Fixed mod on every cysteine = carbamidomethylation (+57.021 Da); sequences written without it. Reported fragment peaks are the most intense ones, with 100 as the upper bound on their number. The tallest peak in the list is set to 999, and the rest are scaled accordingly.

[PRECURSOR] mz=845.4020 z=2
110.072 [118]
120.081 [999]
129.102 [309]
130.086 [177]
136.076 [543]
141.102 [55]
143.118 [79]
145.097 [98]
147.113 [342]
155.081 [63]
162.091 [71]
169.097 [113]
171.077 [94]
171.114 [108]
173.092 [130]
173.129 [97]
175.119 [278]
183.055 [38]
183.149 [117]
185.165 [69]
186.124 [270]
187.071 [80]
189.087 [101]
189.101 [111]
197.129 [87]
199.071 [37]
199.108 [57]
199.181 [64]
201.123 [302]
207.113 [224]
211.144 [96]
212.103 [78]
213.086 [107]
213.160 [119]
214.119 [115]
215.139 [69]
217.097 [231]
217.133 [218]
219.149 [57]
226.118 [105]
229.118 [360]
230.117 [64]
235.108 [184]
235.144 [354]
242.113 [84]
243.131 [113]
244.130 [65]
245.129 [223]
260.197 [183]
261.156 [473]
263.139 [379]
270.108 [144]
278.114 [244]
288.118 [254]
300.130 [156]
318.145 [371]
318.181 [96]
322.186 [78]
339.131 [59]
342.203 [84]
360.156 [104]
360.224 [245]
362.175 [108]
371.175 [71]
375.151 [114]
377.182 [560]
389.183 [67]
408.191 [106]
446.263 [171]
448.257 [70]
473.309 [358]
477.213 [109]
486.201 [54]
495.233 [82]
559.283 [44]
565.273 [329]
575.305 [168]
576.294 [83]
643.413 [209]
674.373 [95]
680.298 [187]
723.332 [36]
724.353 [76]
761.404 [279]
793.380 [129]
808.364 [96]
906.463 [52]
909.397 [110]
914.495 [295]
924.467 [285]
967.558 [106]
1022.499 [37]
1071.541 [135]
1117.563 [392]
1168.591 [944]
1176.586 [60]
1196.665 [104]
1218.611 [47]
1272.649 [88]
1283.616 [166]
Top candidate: FSTADPFYSVEGEIK (almost certain, 99%)
Modified residues: none; Precursor error: -2.3 ppm; Explained intensity: 39%; Bond coverage: 11 of 14; Precursor neutral mass: 1688.789 Da; Order not fixed by the main ion series: F1-S2, T3-A4, G12-E13
Marked peaks:
120.081 → immonium F
129.102 → y1-H2O+
130.086 → y1-NH3+
136.076 → immonium Y
147.113 → y1+
207.113 → a2+
217.097 → b2-H2O+
235.108 → b2+
260.197 → y2+
270.108 → internal TAD-H2O
288.118 → internal TAD
318.145 → b3-H2O+
360.156 → internal DPF
375.151 → internal STAD
389.183 → b4-H2O+
408.191 → internal PFY
446.263 → y4+
575.305 → y5+
674.373 → y6+
723.332 → internal PFYSVE
761.404 → y7+
906.463 → y8-H2O+
924.467 → y8+
1071.541 → y9+
1168.591 → y10+
1283.616 → y11+

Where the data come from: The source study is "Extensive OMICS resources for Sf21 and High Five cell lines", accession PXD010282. Species listed for the study: Spodoptera frugiperda and Trichoplusia ni. Proteolysis: trypsin. Multiply charged fragments may be listed at their singly charged m/z, since the data were charge-deconvoluted.